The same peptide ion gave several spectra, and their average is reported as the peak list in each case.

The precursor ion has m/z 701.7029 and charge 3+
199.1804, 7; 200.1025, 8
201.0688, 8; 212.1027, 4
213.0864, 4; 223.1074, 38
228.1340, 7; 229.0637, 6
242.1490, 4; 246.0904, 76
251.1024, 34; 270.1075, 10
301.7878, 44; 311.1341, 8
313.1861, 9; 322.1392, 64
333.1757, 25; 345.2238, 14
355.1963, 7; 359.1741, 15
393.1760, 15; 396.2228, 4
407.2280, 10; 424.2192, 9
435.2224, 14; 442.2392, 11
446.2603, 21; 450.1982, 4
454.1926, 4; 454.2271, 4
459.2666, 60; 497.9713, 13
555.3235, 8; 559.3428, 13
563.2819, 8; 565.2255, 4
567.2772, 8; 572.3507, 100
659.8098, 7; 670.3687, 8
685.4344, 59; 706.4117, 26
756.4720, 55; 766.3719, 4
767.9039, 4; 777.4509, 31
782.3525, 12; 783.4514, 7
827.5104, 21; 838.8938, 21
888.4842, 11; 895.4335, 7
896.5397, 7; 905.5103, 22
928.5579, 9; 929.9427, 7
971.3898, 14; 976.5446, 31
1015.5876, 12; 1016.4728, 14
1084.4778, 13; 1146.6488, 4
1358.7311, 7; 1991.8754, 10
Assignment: HDDQHGTAIISTAAILNGLR (high, 90%)
Intensity explained: 31%
Taxon: Escherichia coli
Residues whose order the peaks leave open: H1-I10, G18-R20
Marked peaks:
199.1804, 7 "unknown"; 200.1025, 8 "unknown"
201.0688, 8 "unknown"; 212.1027, 4 "unknown"
213.0864, 4 "unknown"; 223.1074, 38 "unknown"
228.1340, 7 "unknown"; 229.0637, 6 "unknown"
242.1490, 4 "unknown"; 246.0904, 76 "unknown"
251.1024, 34 "unknown"; 270.1075, 10 "unknown"
301.7878, 44 "unknown"; 311.1341, 8 "unknown"
313.1861, 9 "unknown"; 322.1392, 64 "unknown"
333.1757, 25 "unknown"; 345.2238, 14 "y3"
355.1963, 7 "unknown"; 359.1741, 15 "unknown"
393.1760, 15 "unknown"; 396.2228, 4 "unknown"
407.2280, 10 "unknown"; 424.2192, 9 "unknown"
435.2224, 14 "unknown"; 442.2392, 11 "y4-NH3"
446.2603, 21 "unknown"; 450.1982, 4 "unknown"
454.1926, 4 "unknown"; 454.2271, 4 "unknown"
459.2666, 60 "y4"; 497.9713, 13 "unknown"
555.3235, 8 "y5-NH3"; 559.3428, 13 "unknown"
563.2819, 8 "unknown"; 565.2255, 4 "unknown"
567.2772, 8 "unknown"; 572.3507, 100 "y5"
659.8098, 7 "unknown"; 670.3687, 8 "unknown"
685.4344, 59 "y6"; 706.4117, 26 "unknown"
756.4720, 55 "y7"; 766.3719, 4 "b15 2+"
767.9039, 4 "unknown"; 777.4509, 31 "unknown"
782.3525, 12 "unknown"; 783.4514, 7 "unknown"
827.5104, 21 "y8"; 838.8938, 21 "unknown"
888.4842, 11 "unknown"; 895.4335, 7 "unknown"
896.5397, 7 "unknown"; 905.5103, 22 "unknown"
928.5579, 9 "y9"; 929.9427, 7 "unknown"
971.3898, 14 "unknown"; 976.5446, 31 "unknown"
1015.5876, 12 "y10"; 1016.4728, 14 "unknown"
1084.4778, 13 "unknown"; 1146.6488, 4 "unknown"
1358.7311, 7 "unknown"; 1991.8754, 10 "unknown"

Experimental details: Organism of origin: Escherichia coli. The peptide ions were fragmented by HCD.